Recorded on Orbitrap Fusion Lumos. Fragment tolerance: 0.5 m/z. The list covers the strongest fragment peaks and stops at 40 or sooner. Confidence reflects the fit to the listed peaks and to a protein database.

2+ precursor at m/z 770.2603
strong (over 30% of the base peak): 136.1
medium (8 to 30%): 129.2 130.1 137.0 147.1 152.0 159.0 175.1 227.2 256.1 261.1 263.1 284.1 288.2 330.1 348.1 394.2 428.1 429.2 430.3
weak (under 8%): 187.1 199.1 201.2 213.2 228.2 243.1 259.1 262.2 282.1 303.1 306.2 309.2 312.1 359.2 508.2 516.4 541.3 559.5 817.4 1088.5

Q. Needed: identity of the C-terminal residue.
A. Lysine, K.

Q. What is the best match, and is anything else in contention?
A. S(+79.97)ADCS(+79.97)VEEEPWK (prob. 0.99)

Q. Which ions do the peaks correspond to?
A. 430.3 y3; 256.1 b3-H3PO4; 159.0 imm W; 147.1 y1; 129.2 y1-H2O; 1088.5 y9-H3PO4; 359.2 b4-H3PO4; 817.4 y6; 559.5 y4; 541.3 y4-H2O

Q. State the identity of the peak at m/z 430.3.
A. m/z 430.3 = y3; the last 3 residues (PWK), charge 1+.

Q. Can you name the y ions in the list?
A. y1, y3, y4 and y6.